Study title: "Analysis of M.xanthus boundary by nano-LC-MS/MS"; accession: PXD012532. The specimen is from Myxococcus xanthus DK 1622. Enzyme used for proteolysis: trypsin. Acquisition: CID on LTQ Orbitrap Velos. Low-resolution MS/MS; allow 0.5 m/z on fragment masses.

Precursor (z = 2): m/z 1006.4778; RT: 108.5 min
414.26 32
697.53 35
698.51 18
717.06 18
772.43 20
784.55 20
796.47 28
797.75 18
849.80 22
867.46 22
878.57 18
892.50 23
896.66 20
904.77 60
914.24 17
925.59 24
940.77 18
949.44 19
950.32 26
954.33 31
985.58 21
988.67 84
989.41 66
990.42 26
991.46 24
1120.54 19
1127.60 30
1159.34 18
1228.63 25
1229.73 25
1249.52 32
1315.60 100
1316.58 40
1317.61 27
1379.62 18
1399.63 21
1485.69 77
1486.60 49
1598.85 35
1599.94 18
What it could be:
1. DAQVLGLSTDSEFVHHAW | 0.99
Mods: none
Monoisotopic mass: 2010.9436 Da
Precursor error: -1.2 ppm
Intensity explained: 50%
Cleavages seen: 8 of 17
Organism: Myxococcus xanthus
Measured neutral mass: 2010.941 Da
Specificity: one end was not made by the enzyme
Residues whose order the peaks leave open: D1-Q3, G6-L7, D10-S11, F13-W18
Ions assigned: b4 (414.26), b7 (697.53), b7 iso1 (698.51), b8 (784.55), y6 (796.47), y15^2+ (849.80), b9-18 (867.46), b17^2+ or y16-18^2+ (904.77), y7 (925.59), y9 (1127.60), y10 (1228.63), y11 (1315.60), y11 iso1 (1316.58), y13 (1485.69), y13 iso1 (1486.60), y14 (1598.85)